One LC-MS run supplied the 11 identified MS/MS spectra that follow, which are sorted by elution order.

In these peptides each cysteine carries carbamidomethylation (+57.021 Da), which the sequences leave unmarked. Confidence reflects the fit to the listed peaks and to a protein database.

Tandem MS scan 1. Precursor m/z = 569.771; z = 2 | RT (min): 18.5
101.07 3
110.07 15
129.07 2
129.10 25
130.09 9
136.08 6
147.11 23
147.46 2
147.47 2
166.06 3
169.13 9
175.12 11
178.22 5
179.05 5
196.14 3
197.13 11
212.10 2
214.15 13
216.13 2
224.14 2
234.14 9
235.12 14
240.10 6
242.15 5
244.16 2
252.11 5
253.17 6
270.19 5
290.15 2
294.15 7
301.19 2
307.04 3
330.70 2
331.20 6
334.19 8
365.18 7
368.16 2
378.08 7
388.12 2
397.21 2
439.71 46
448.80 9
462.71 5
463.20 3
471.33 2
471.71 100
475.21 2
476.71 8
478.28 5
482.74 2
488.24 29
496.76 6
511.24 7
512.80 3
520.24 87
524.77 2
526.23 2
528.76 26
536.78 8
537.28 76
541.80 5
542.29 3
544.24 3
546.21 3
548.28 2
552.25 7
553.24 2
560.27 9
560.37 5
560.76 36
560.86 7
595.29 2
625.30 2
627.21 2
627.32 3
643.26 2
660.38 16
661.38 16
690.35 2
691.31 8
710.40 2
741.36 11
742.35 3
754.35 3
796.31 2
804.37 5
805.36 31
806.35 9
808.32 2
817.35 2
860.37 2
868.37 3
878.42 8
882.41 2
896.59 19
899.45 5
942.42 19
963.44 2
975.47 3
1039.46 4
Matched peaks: 147.11 is y1 +K; 234.14 is y2 +S; 397.21 is y3 +Y; 544.24 is y4 +M[+15.9949]; 691.31 is y5 +F; 805.36 is y6 +N; 942.42 is y7 +H; 471.71 is y7++; 1039.46 is y8 +P; 520.24 is y8++; 197.13 is b2 +VP; 334.19 is b3 +H; 595.29 is b5 +NF; 129.10 is y1-H2O; 130.09 is y1-NH3; 216.13 is y2-H2O; 526.23 is y4-H2O; 627.32 is y5-CH4SO; 741.36 is y6-CH4SO; 878.42 is y7-CH4SO; 439.71 is y7-CH4SO++; 462.71 is y7-H2O++; 463.20 is y7-NH3++; 975.47 is y8-CH4SO; 488.24 is y8-CH4SO++; 511.24 is y8-H2O++; 169.13 is a2; 560.76 is prec-H2O++; 235.12 is int(PH); 252.11 is int(HN); 546.21 is int(HNFM[+15.9949]); 643.26 is int(PHNFM[+15.9949]); 110.07 is immonium H; 136.08 is immonium Y; 742.35 is y6-CH4SO iso1; 806.35 is y6 iso1
Matches:
1) VPHNFM[+15.9949]YSK (99%)
Intensity explained: 59%
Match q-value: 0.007
Neutral mass: 1137.527 Da

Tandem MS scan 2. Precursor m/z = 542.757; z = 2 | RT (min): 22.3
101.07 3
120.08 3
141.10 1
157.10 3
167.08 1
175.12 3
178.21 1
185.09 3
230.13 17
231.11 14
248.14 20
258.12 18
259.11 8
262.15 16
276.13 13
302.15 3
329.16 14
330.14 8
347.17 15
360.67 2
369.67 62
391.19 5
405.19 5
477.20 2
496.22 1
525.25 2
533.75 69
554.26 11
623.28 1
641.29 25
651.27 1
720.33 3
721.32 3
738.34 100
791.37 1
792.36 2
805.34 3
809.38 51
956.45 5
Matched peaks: 175.12 is y1 +R; 262.15 is y2 +S; 391.19 is y3 +E; 554.26 is y4 +Y; 641.29 is y5 +S; 738.34 is y6 +P; 369.67 is y6++; 809.38 is y7 +A; 405.19 is y7++; 956.45 is y8 +F; 276.13 is b2 +QF; 347.17 is b3 +A; 623.28 is y5-H2O; 720.33 is y6-H2O; 360.67 is y6-H2O++; 791.37 is y7-H2O; 792.36 is y7-NH3; 258.12 is b2-H2O; 259.11 is b2-NH3; 329.16 is b3-H2O; 330.14 is b3-NH3; 101.07 is a1; 248.14 is a2; 533.75 is prec-H2O++; 157.10 is int(PS-CO); 167.08 is int(PS-H2O); 185.09 is int(PS); 477.20 is int(PSYE); 120.08 is immonium F
Matches:
1) QFAPSYESR (99%)
Intensity explained: 91%
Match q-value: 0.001
Neutral mass: 1083.499 Da

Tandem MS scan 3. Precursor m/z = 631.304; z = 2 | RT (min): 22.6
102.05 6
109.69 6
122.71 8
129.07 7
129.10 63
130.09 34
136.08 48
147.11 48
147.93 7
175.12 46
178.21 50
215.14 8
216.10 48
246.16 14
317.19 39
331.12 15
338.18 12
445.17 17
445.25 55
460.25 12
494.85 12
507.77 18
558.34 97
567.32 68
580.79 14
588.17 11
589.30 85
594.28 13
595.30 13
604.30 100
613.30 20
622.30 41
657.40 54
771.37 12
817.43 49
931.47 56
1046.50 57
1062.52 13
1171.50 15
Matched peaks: 175.12 is y1 +R; 246.16 is y2 +A; 317.19 is y3 +A; 445.25 is y4 +Q; 558.34 is y5 +L; 657.40 is y6 +V; 817.43 is y7 +C; 931.47 is y8 +N; 1046.50 is y9 +D; 580.79 is y10++ +N; 216.10 is b2 +TN; 331.12 is b3 +D; 445.17 is b4 +N; 588.17 is b5-NH3; 622.30 is prec-H2O++
Matches:
1) TNDNCVLQAAR (99%)
Intensity explained: 48%
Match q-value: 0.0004
Neutral mass: 1260.593 Da

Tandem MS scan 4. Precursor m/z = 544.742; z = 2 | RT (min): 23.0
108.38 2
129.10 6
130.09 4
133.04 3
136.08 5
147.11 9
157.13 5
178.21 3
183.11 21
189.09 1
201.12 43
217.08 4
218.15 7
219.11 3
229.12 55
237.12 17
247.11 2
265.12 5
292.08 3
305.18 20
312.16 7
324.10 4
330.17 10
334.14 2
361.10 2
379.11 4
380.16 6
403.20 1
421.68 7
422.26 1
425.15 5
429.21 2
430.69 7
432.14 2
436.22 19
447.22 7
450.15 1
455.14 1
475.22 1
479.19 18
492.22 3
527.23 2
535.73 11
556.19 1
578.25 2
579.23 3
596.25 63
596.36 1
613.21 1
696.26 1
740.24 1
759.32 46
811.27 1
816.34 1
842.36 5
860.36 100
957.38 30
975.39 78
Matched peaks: 147.11 is y1 +K; 218.15 is y2 +A; 305.18 is y3 +S; 436.22 is y4 +M; 596.25 is y5 +C; 759.32 is y6 +Y; 380.16 is y6++; 860.36 is y7 +T; 430.69 is y7++; 975.39 is y8 +D; 229.12 is b2 +LD; 330.17 is b3 +T; 129.10 is y1-H2O; 130.09 is y1-NH3; 578.25 is y5-H2O; 579.23 is y5-NH3; 842.36 is y7-H2O; 421.68 is y7-H2O++; 957.38 is y8-H2O; 479.19 is y8-H2O++; 312.16 is b3-H2O; 475.22 is b4-H2O; 201.12 is a2; 535.73 is prec-H2O++; 189.09 is int(DT-CO); 217.08 is int(DT); 237.12 is int(TY-CO); 247.11 is int(TY-H2O); 265.12 is int(TY); 292.08 is int(CM); 324.10 is int(YC); 361.10 is int(CMS-H2O); 379.11 is int(CMS); 425.15 is int(TYC); 450.15 is int(CMSA); 455.14 is int(YCM); 556.19 is int(TYCM); 133.04 is immonium C(cam); 136.08 is immonium Y
Matches:
1) LDTYCMSAK (99%)
Intensity explained: 91%
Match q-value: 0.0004
Neutral mass: 1087.469 Da

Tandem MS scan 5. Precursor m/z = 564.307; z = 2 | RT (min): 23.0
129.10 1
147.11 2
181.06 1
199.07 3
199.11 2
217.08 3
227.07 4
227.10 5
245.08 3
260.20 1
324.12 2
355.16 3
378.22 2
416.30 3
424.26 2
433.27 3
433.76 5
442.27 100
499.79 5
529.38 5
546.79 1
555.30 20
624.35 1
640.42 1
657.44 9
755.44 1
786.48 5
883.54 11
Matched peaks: 147.11 is y1 +K; 260.20 is y2 +L; 416.30 is y3 +R; 529.38 is y4 +L; 657.44 is y5 +Q; 786.48 is y6 +E; 883.54 is y7 +P; 442.27 is y7++; 499.79 is y8++ +D; 245.08 is b2 +ED; 129.10 is y1-H2O; 640.42 is y5-NH3; 433.27 is y7-H2O++; 433.76 is y7-NH3++; 227.07 is b2-H2O; 324.12 is b3-H2O; 217.08 is a2; 555.30 is prec-H2O++; 199.11 is int(PE-CO); 227.10 is int(PE); 355.16 is int(PEQ); 624.35 is int(PEQLR)
Matches:
1) EDPEQLRLK (99%)
Intensity explained: 95%
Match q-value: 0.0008
Neutral mass: 1126.599 Da

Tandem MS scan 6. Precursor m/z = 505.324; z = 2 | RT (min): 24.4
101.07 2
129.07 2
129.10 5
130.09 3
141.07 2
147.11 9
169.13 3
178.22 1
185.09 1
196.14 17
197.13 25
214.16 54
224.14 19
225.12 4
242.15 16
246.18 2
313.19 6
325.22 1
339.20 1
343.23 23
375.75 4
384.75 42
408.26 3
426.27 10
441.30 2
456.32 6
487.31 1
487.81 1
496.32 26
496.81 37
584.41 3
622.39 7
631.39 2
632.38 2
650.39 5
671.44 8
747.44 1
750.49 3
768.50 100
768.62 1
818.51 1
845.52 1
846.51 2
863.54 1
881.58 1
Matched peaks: 147.11 is y1 +K; 246.18 is y2 +V; 343.23 is y3 +P; 456.32 is y4 +L; 584.41 is y5 +K; 671.44 is y6 +S; 768.50 is y7 +P; 384.75 is y7++; 881.58 is y8 +L; 441.30 is y8++; 242.15 is b2 +QL; 339.20 is b3 +P; 863.54 is b8; 129.10 is y1-H2O; 130.09 is y1-NH3; 325.22 is y3-H2O; 750.49 is y7-H2O; 375.75 is y7-H2O++; 224.14 is b2-H2O; 225.12 is b2-NH3; 650.39 is b6-NH3; 747.44 is b7-NH3; 845.52 is b8-H2O; 846.51 is b8-NH3; 101.07 is a1; 214.16 is a2; 496.32 is prec-H2O++; 496.81 is prec-NH3++; 169.13 is int(PV-CO); 185.09 is int(PS); 197.13 is int(PV); 313.19 is int(PSK); 426.27 is int(LPSK); 622.39 is int(PSKLPV)
Matches:
1) QLPSKLPVK (99%)
Intensity explained: 93%
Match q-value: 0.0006
Neutral mass: 1008.633 Da

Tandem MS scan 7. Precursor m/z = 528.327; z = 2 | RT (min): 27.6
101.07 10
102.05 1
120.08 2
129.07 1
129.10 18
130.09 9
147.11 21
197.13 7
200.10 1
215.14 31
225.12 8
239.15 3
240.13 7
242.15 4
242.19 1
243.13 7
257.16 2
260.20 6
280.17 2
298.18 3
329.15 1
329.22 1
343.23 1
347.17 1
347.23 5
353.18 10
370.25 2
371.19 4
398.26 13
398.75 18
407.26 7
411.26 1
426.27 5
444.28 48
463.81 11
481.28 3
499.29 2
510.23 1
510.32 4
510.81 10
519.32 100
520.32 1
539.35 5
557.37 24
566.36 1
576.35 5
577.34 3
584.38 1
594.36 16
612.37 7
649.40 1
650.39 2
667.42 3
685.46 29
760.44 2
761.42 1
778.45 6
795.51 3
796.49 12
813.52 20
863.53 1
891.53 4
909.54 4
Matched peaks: 147.11 is y1 +K; 260.20 is y2 +L; 347.23 is y3 +S; 444.28 is y4 +P; 557.37 is y5 +L; 685.46 is y6 +K; 343.23 is y6++; 813.52 is y7 +Q; 407.26 is y7++; 463.81 is y8++ +L; 243.13 is b2 +EL; 371.19 is b3 +Q; 499.29 is b4 +K; 612.37 is b5 +L; 909.54 is b8 +PSL; 129.10 is y1-H2O; 130.09 is y1-NH3; 242.19 is y2-H2O; 329.22 is y3-H2O; 426.27 is y4-H2O; 539.35 is y5-H2O; 795.51 is y7-H2O; 398.26 is y7-H2O++; 398.75 is y7-NH3++; 225.12 is b2-H2O; 353.18 is b3-H2O; 481.28 is b4-H2O; 594.36 is b5-H2O; 298.18 is b5-NH3++; 778.45 is b7-H2O; 891.53 is b8-H2O; 102.05 is a1; 215.14 is a2; 584.38 is a5; 519.32 is prec-H2O++; 242.15 is int(LQ); 257.16 is int(QK); 370.25 is int(LQK); 411.26 is int(LPSL); 101.07 is immonium Q
Matches:
1) ELQKLPSLK (99%)
Intensity explained: 86%
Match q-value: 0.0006
Neutral mass: 1054.639 Da

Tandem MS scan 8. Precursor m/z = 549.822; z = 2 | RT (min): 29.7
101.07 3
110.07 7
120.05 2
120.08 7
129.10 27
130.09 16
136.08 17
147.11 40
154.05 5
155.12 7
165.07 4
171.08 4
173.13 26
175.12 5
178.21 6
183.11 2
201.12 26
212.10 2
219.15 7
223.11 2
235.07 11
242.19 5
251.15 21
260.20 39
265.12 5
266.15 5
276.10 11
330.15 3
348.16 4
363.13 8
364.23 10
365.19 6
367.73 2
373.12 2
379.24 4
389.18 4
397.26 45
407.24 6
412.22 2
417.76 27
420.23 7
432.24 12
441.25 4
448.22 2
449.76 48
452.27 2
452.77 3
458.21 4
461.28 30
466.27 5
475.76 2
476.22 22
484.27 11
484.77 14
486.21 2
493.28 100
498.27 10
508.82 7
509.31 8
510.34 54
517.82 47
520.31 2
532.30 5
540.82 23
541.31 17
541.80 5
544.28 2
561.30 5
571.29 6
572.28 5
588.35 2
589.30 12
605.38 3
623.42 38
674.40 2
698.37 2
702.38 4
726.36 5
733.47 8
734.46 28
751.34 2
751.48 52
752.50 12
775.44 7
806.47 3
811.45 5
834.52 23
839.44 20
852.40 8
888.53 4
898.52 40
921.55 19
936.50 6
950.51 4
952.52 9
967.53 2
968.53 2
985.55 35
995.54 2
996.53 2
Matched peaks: 147.11 is y1 +K; 260.20 is y2 +L; 397.26 is y3 +H; 510.34 is y4 +L; 623.42 is y5 +I; 751.48 is y6 +Q; 898.52 is y7 +M[+15.9949]; 449.76 is y7++; 985.55 is y8 +S; 493.28 is y8++; 201.12 is b2 +LS; 348.16 is b3 +M[+15.9949]; 476.22 is b4 +Q; 589.30 is b5 +I; 702.38 is b6 +L; 839.44 is b7 +H; 420.23 is b7++; 952.52 is b8 +L; 129.10 is y1-H2O; 130.09 is y1-NH3; 242.19 is y2-H2O; 379.24 is y3-H2O; 734.46 is y6-NH3; 367.73 is y6-NH3++; 834.52 is y7-CH4SO; 417.76 is y7-CH4SO++; 441.25 is y7-NH3++; 921.55 is y8-CH4SO; 967.53 is y8-H2O; 968.53 is y8-NH3; 461.28 is y8-CH4SO++; 484.27 is y8-H2O++; 484.77 is y8-NH3++; 183.11 is b2-H2O; 330.15 is b3-H2O; 412.22 is b4-CH4SO; 458.21 is b4-H2O; 571.29 is b5-H2O; 572.28 is b5-NH3; 775.44 is b7-CH4SO; 888.53 is b8-CH4SO; 173.13 is a2; 448.22 is a4; 561.30 is a5; 674.40 is a6; 811.45 is a7; 517.82 is prec-CH4SO++; 540.82 is prec-H2O++; 541.31 is prec-NH3++; 235.07 is int(SM[+15.9949]); 251.15 is int(LH); 276.10 is int(M[+15.9949]Q); 363.13 is int(SM[+15.9949]Q); 364.23 is int(ILH); 389.18 is int(M[+15.9949]QI); 101.07 is immonium Q; 110.07 is immonium H; 752.50 is y6 iso1
Matches:
1) LSM[+15.9949]QILHLK (99%)
Intensity explained: 84%
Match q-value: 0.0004
Neutral mass: 1097.629 Da

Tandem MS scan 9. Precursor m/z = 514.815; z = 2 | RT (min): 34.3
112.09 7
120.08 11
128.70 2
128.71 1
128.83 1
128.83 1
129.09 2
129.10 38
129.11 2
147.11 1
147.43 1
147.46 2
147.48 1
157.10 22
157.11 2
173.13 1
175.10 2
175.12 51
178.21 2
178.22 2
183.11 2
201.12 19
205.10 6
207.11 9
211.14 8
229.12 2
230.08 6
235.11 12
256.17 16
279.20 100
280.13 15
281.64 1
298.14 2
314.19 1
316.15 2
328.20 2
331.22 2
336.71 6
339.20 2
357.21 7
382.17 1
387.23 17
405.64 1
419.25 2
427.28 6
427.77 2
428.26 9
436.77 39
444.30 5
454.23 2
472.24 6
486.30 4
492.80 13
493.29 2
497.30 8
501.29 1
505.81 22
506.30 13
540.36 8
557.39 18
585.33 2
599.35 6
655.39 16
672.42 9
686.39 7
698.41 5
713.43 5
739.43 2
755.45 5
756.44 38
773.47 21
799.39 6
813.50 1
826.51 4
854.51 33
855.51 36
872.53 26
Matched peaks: 175.12 is y1 +R; 331.22 is y2 +R; 444.30 is y3 +L; 557.39 is y4 +L; 279.20 is y4++; 672.42 is y5 +D; 336.71 is y5++; 773.47 is y6 +T; 387.23 is y6++; 872.53 is y7 +V; 436.77 is y7++; 486.30 is y8++ +V; 157.10 is b2 +GV; 256.17 is b3 +V; 357.21 is b4 +T; 472.24 is b5 +D; 585.33 is b6 +L; 698.41 is b7 +L; 854.51 is b8 +R; 157.11 is y1-H2O; 314.19 is y2-NH3; 427.28 is y3-NH3; 540.36 is y4-NH3; 655.39 is y5-NH3; 328.20 is y5-NH3++; 755.45 is y6-H2O; 756.44 is y6-NH3; 855.51 is y7-NH3; 428.26 is y7-NH3++; 339.20 is b4-H2O; 454.23 is b5-H2O; 419.25 is b8-NH3++; 129.10 is a2; 826.51 is a8; 505.81 is prec-H2O++; 506.30 is prec-NH3++; 173.13 is int(VT-CO); 183.11 is int(VT-H2O); 201.12 is int(VT); 229.12 is int(DL); 298.14 is int(VTD-H2O); 316.15 is int(VTD); 112.09 is immonium R-NH3; 129.11 is immonium R
Matches:
1) GVVTDLLRR (99%)
Intensity explained: 82%
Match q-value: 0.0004
Neutral mass: 1027.615 Da

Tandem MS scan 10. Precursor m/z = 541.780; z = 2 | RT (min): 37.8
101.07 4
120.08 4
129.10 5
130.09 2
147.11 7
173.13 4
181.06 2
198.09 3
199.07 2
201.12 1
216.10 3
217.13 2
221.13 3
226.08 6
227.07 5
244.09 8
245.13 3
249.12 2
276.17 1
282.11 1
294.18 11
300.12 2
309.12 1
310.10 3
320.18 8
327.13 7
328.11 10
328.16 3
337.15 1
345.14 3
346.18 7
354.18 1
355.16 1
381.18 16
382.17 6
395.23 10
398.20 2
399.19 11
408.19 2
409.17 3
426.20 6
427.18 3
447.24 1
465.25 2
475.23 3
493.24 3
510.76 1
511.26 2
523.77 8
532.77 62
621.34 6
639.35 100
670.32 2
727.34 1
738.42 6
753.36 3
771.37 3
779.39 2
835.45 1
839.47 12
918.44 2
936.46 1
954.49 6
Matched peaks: 147.11 is y1 +K; 294.18 is y2 +F; 395.23 is y3 +T; 639.35 is y5 +PF; 320.18 is y5++; 738.42 is y6 +V; 839.47 is y7 +T; 954.49 is y8 +D; 244.09 is b2 +QD; 345.14 is b3 +T; 129.10 is y1-H2O; 130.09 is y1-NH3; 276.17 is y2-H2O; 621.34 is y5-H2O; 226.08 is b2-H2O; 227.07 is b2-NH3; 327.13 is b3-H2O; 328.11 is b3-NH3; 426.20 is b4-H2O; 427.18 is b4-NH3; 670.32 is b6-H2O; 771.37 is b7-H2O; 918.44 is b8-H2O; 101.07 is a1; 216.10 is a2; 532.77 is prec-H2O++; 173.13 is int(TV-CO); 201.12 is int(TV); 217.13 is int(PF-CO); 221.13 is int(FT-CO); 245.13 is int(PF); 249.12 is int(FT); 328.16 is int(PFT-H2O); 346.18 is int(PFT); 493.24 is int(PFTF); 120.08 is immonium F
Matches:
1) QDTVPFTFK (99%)
Intensity explained: 80%
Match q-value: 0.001
Neutral mass: 1081.545 Da

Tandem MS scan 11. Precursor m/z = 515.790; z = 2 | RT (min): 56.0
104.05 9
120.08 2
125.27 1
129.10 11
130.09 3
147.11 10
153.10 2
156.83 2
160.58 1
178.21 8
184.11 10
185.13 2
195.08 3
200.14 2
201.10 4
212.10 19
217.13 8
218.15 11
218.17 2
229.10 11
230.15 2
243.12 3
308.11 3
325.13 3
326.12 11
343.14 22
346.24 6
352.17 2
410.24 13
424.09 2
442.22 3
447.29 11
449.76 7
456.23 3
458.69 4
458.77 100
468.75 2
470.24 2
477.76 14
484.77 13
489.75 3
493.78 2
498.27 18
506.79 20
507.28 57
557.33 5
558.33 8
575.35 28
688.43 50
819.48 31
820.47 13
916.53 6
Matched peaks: 147.11 is y1 +K; 218.15 is y2 +A; 346.24 is y3 +K; 447.29 is y4 +T; 575.35 is y5 +Q; 688.43 is y6 +I; 819.48 is y7 +M; 410.24 is y7++; 916.53 is y8 +P; 458.77 is y8++; 212.10 is b2 +NP; 343.14 is b3 +M; 456.23 is b4 +I; 129.10 is y1-H2O; 130.09 is y1-NH3; 200.14 is y2-H2O; 558.33 is y5-NH3; 449.76 is y8-H2O++; 195.08 is b2-NH3; 325.13 is b3-H2O; 326.12 is b3-NH3; 184.11 is a2; 506.79 is prec-H2O++; 507.28 is prec-NH3++; 201.10 is int(PM-CO); 229.10 is int(PM); 230.15 is int(TK); 470.24 is int(PMIQ); 104.05 is immonium M; 820.47 is y7 iso1
Matches:
1) NPMIQTKAK (99%)
Intensity explained: 83%
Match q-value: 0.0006
Neutral mass: 1029.565 Da

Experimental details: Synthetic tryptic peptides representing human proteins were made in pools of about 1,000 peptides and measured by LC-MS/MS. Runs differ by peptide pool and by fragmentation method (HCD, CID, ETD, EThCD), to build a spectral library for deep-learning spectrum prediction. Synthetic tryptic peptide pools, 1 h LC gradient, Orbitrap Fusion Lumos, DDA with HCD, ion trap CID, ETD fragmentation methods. Dissociation method: HCD. These are synthetic peptides, not a digest.